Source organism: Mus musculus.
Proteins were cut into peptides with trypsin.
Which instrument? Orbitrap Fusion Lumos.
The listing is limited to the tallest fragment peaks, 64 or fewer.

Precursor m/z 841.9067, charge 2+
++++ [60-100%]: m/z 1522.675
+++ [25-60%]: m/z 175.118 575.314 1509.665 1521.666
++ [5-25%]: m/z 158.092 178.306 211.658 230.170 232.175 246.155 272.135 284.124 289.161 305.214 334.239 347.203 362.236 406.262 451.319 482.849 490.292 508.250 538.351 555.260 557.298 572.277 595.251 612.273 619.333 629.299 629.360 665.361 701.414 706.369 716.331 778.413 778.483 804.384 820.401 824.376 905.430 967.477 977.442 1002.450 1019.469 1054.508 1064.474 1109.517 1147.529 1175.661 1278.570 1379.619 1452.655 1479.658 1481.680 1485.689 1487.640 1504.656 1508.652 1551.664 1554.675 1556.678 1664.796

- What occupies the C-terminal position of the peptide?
  That is arginine (R).

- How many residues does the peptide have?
  Peptide length = 14 residues.

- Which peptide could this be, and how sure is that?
    [+304.2071]-GQESGGFSGPGENR (prob. 99%)

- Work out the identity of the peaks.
    175.118 y1
  289.161 y2
  572.277 y5
  629.299 y6
  716.331 y7
  977.442 y10
  1064.474 y11
  362.236 b1
  490.292 b2
  619.333 b3
  706.369 b4
  967.477 b7
  1054.508 b8
  158.092 y1-17
  272.135 y2-17
  612.273 y6-17
  334.239 a1
  284.124 int PGE
  305.214 tag ion